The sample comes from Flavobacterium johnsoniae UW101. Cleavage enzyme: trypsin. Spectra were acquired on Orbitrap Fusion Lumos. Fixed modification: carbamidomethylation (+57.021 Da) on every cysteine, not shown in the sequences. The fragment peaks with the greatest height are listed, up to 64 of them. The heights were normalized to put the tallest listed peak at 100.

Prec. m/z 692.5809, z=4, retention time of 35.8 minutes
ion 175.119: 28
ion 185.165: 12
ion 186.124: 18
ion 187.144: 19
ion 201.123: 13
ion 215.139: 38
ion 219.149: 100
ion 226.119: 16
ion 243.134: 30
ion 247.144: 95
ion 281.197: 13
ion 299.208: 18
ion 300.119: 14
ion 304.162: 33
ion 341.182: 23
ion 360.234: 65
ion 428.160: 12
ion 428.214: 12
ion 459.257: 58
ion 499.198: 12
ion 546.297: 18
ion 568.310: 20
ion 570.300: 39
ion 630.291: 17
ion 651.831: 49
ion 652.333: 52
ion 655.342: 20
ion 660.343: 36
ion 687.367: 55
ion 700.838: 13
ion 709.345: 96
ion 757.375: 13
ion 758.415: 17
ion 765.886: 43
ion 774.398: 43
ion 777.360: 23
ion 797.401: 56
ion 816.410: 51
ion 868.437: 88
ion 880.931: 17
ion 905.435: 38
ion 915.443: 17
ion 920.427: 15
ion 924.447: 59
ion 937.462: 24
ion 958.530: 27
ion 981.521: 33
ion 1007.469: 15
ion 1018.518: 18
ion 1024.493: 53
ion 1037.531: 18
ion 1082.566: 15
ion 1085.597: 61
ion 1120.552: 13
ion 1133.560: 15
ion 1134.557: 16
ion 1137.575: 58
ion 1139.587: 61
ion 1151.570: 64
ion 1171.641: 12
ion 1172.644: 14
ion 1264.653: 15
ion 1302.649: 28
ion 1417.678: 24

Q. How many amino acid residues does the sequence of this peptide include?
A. Residue count: 26.

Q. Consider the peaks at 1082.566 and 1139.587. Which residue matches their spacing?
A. Measured gap 57.021 versus residue mass 57.021: a match to glycine (G).

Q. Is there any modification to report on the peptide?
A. Affirmative: methylation on E9.

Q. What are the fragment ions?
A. 175.119 is y1, 360.234 is y3, 546.297 is y5, 660.343 is y6, 797.401 is y7, 868.437 is y8, 981.521 is y9, 1082.566 is y10, 1139.587 is y11, 570.300 is y11^2+, 1302.649 is y12, 651.831 is y12^2+, 1417.678 is y13, 709.345 is y13^2+, 765.886 is y14^2+, 816.410 is y15^2+, 880.931 is y16^2+, 924.447 is y17^2+, 243.134 is b2, 428.214 is b5, 630.291 is b7, 777.360 is b8, 757.375 is y14-NH3^2+, 915.443 is y17-H2O^2+, 215.139 is a2, 186.124 is int(GK), 652.333 is y12^2+ isotope

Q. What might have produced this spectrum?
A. IEGAGMAFE(me)SETIDYGTIAHNADGKR (good, 90%)

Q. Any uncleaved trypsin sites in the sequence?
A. Number missed: 1, directly after K25.